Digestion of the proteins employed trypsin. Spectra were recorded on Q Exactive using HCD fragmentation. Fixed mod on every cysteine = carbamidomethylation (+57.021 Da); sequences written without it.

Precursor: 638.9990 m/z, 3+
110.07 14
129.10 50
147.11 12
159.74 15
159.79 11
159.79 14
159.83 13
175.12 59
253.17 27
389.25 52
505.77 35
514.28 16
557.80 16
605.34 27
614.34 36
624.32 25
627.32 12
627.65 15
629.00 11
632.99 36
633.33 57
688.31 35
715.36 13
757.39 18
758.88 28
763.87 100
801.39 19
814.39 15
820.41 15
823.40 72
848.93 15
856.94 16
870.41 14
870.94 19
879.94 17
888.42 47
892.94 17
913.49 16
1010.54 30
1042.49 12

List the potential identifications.
LRECELSPGVNRDLTR (confidence 99%)

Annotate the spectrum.
ion	m/z
y1	175.12
b2-NH3	253.17
y3	389.25
y9-NH3++	505.77
y9++	514.28
y10++	557.80
y11-H2O++	605.34
y11++	614.34
prec-H2O+++	632.99
prec-NH3+++	633.33
b5	688.31
y6-NH3	757.39
y13++	758.88
b13++	763.87
b6	801.39
y14-H2O++	814.39
b14++	820.41
y14++	823.40
b7-H2O	870.41
b15++	870.94
b7	888.42
y15-NH3++	892.94
y8-NH3	913.49
y9-NH3	1010.54
b9	1042.49

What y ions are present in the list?
y1, y3, y9, y10, y11, y13 and y14.

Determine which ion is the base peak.
m/z 763.87 is identified as b13++, representing the first 13 residues (LRECELSPGVNRD), charge 2+.

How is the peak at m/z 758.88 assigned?
The peak at m/z 758.88 is the ion y13++, which here means the last 13 residues (CELSPGVNRDLTR), charge 2+.

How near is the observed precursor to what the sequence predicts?
That is an error of +0.5 ppm, since the calculated m/z is 638.9987.